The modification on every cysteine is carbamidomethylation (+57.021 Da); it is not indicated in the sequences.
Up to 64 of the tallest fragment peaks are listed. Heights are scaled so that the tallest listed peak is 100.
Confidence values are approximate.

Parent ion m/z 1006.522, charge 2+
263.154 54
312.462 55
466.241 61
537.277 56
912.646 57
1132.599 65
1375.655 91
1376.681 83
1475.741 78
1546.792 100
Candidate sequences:
  TDAAMAAAVAKSKSTAAAYGR (confidence 60%)
Measured neutral mass: 2011.029 Da
Peak identities:
ion	m/z
b17	1546.792
b16	1475.741
y4	466.241
y5	537.277

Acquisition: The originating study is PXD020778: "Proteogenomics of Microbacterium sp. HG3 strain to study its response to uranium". organism=Microbacterium sp. Conditions of this sample: strain: HG3. The peptides result from digestion with trypsin. Run on Q Exactive HF.